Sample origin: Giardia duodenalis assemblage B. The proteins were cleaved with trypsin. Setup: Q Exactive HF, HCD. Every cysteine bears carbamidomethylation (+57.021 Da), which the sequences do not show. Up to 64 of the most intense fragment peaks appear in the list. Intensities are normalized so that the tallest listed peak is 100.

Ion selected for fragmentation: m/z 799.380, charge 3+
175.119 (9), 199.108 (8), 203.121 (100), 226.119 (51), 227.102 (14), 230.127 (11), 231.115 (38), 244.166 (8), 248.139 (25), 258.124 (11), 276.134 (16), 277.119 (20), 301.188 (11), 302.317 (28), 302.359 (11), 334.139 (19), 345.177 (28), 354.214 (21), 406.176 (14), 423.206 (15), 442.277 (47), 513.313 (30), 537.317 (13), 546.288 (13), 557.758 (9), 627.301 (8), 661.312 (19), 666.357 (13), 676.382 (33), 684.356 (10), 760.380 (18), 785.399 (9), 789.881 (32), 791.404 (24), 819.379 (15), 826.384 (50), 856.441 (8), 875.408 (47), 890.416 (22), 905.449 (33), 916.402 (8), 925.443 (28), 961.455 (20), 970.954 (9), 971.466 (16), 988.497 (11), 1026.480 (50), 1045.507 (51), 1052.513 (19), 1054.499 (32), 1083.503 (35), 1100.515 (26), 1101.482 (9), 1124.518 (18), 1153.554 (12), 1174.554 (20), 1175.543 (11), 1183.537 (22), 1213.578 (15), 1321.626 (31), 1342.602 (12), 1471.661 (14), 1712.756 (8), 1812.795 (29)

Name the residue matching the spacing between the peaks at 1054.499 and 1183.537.
The difference is 129.038, which corresponds to glutamate (E), residue mass 129.043.

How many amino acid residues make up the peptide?
20 residues.

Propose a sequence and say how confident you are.
1. KTDPELTADELEEVCEAYRK (confidence 99%)

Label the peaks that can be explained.
345.177 (b3), 537.317 (y4), 627.301 (int. PELTAD), 666.357 (y5), 684.356 (b6), 785.399 (b7), 826.384 (y6), 856.441 (b8), 925.443 (y7), 971.466 (b9), 1026.480 (y17++), 1054.499 (y8), 1100.515 (b10), 1183.537 (y9), 1213.578 (b11), 1471.661 (b13), 1712.756 (y14)
Apparently also in the isolation window: MVPQKPLCCETFNDYAPLGR (3+, m/z 799.38): 175.119 (y1), 231.115 (b2), 442.277 (y4), 513.313 (y5), 791.404 (y7), 905.449 (y8), 1052.513 (y9), 1153.554 (y10), 1812.795 (y15)